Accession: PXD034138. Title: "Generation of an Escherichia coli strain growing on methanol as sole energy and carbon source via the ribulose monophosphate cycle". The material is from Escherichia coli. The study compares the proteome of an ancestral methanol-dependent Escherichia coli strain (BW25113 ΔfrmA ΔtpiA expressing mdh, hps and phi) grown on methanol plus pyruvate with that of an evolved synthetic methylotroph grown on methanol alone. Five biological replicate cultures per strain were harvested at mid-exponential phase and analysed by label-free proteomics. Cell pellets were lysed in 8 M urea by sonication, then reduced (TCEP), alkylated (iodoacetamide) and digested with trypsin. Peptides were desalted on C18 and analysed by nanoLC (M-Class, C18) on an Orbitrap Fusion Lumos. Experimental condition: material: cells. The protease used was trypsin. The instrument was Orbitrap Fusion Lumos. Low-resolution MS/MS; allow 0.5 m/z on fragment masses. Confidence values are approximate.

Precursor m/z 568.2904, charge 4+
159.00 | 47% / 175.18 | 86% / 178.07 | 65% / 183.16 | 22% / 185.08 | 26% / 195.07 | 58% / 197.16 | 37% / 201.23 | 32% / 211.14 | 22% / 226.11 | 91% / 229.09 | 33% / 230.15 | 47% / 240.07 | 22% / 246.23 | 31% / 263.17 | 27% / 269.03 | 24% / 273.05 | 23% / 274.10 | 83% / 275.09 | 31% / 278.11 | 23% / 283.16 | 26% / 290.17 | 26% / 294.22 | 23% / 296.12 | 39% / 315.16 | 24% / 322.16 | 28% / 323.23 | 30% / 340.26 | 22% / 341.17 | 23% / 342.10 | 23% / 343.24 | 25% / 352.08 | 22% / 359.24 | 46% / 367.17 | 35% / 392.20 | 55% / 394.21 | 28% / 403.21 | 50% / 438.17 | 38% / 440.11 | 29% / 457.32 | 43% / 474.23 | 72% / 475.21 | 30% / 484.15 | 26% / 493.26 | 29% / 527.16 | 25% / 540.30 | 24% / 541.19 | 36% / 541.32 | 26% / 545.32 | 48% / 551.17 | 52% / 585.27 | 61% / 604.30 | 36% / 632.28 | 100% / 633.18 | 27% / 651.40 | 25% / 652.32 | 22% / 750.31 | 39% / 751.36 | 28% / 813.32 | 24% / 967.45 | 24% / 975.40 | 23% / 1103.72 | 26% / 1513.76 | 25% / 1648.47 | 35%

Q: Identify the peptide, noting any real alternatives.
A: GHTAAFIDLSGPKDEVSAALDR
Confidence in the match: confident

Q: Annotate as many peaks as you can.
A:
175.18  y1
290.17  y2
403.21  y3
474.23  y4
545.32  y5
632.28  y6
975.40  y9
1103.72  y10
195.07  b2
296.12  b3
367.17  b4
438.17  b5
585.27  b6
813.32  b8
278.11  b3-H2O
273.05  y2-NH3 or y5++
475.21  y4 13C
633.18  y6 13C